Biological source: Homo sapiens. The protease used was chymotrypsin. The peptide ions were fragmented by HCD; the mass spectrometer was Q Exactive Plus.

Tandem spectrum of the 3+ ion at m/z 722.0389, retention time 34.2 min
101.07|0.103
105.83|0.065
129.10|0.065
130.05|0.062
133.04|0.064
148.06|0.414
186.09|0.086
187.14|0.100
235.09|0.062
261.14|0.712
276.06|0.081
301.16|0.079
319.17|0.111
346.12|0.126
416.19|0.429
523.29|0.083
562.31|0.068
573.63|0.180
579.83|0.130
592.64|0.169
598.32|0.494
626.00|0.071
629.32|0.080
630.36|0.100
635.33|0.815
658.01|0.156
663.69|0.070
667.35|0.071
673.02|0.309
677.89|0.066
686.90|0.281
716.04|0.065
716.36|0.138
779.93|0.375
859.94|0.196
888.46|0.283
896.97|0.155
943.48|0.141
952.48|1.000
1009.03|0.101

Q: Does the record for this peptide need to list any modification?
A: Yes; deamidation on N4 and carbamidomethylation on C16.

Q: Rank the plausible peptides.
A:
* GSRN[+0.9840]GKTSKKITIADC[+57.0215]GQLE (prob. 0.90)

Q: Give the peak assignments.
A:
- immonium Q, 101.07
- y1-H2O, 130.05
- immonium C(cam), 133.04
- y1, 148.06
- int(GQ), 186.09
- y2, 261.14
- int(DC[+57.0215]), 276.06
- b3, 301.16
- int(C[+57.0215]GQ), 346.12
- b4, 416.19
- b10++, 523.29
- b11++, 579.83
- b12++, 630.36
- b13-H2O++, 677.89
- b13++, 686.90
- prec-H2O+++, 716.04
- prec-NH3+++, 716.36
- b15++, 779.93
- b16++, 859.94
- b17++, 888.46
- b18-H2O++, 943.48
- b18++, 952.48
- b19++, 1009.03

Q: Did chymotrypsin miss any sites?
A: 1: after L19.

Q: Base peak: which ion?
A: The signal at m/z 952.48 is annotated b18++: the first 18 residues (GSRNGKTSKKITIADCGQ), charge 2+.

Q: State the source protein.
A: Peptidyl-prolyl cis-trans isomerase A (PPIA, P62937), residues 146 to 165.